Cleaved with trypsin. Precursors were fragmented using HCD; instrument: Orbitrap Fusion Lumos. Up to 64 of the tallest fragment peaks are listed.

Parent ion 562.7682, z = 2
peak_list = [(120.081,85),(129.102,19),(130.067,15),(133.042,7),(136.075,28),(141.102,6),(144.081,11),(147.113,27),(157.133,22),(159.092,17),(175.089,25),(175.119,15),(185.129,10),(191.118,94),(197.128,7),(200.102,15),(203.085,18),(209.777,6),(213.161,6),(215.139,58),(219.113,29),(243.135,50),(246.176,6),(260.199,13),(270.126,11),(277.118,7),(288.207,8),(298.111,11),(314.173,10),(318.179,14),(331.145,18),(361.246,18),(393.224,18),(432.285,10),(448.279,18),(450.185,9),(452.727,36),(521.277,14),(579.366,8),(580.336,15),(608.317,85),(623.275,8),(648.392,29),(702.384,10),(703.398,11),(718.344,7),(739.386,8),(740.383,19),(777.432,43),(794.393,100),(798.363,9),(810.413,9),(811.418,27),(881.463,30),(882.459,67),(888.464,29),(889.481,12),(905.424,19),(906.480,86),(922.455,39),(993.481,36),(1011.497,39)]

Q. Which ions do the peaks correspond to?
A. y1 +R = 175.12, y3 +FA = 393.22, y4 +Q = 521.28, y5 +S = 608.32, y6 +W = 794.39, y7 +Q = 922.46, y8 +A = 993.48, b2 +MA = 203.09, b3 +Q = 331.15, y7-NH3 = 905.42, y7-H2O^2 = 452.73, a2 = 175.09, F immonium = 120.08, W immonium = 159.09

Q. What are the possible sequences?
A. MAQWSQFAR
Certainty: 99%

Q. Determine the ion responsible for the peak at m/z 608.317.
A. m/z 608.317: y5, the last 5 residues (SQFAR), charge 1+.